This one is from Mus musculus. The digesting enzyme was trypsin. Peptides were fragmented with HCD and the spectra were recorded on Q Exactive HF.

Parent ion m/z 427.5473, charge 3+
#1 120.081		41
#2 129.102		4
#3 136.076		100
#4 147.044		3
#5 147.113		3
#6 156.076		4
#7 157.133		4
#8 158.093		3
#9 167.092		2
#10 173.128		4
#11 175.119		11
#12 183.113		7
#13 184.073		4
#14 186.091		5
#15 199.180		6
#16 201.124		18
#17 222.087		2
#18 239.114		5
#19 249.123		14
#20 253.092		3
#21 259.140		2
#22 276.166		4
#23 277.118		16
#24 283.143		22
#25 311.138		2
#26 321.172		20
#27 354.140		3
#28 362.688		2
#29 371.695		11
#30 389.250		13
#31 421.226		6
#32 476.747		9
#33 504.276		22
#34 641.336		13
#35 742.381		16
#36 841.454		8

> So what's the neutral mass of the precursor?
Subtract 1.00728 from the m/z and multiply the result by 3: 1279.620 Da.

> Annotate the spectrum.
175.119 y1 +R, 276.166 y2 +T, 389.250 y3 +I, 504.276 y4 +D, 641.336 y5 +H, 321.172 y5++, 742.381 y6 +T, 371.695 y6++, 841.454 y7 +V, 421.226 y7++, 311.138 b2 +YF, 158.093 y1-NH3, 259.140 y2-NH3, 362.688 y6-H2O++, 476.747 y8-H2O++, 283.143 a2, 173.128 int. VT-CO, 183.113 int. VT-H2O, 201.124 int. VT, 239.114 int. TH, 249.123 int. FE-CO, 253.092 int. HD, 277.118 int. FE, 354.140 int. THD, 120.081 imm. F, 136.076 imm. Y

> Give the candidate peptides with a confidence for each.
YFEVTHDITR
Probability correct: 99%

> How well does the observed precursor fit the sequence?
The computed m/z is 427.5472; the error is therefore +0.3 ppm.

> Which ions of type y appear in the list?
y1, y2, y3, y4, y5, y6 and y7.

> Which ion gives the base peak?
m/z 136.076 is due to imm. Y, that is, the immonium ion of tyrosine.

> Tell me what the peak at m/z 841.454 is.
m/z 841.454 = y7; the last 7 residues (VTHDITR), charge 1+.